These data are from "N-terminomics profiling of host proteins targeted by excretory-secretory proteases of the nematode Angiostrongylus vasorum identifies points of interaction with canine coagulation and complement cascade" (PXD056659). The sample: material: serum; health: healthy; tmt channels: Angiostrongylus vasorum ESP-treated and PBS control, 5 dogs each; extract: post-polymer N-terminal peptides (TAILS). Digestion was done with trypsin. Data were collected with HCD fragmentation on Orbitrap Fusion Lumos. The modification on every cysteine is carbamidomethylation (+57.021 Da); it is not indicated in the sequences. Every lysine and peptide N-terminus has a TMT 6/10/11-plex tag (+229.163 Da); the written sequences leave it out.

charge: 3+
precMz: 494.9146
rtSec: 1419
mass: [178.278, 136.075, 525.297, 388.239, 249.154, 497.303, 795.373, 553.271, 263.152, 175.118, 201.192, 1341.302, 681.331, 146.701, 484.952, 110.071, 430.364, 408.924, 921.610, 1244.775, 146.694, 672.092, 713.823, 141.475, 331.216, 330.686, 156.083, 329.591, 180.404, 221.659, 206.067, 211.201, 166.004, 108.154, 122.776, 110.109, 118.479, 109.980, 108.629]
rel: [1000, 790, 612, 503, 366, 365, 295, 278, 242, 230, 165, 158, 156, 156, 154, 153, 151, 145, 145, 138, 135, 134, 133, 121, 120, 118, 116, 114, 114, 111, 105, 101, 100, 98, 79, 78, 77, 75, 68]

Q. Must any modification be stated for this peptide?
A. No.

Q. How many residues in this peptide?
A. 10 amino acid residues.

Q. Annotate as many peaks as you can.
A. imm(Y) 136.08; b3 525.30; b2 388.24; a3 497.30; y6 795.37; y4 553.27; b3++ 263.15; y1 175.12; y5 681.33; imm(H) 110.07; b1 331.22

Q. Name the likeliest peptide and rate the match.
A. TGHYNQYSQR, confident, 99%

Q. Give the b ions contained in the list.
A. b1, b2 and b3.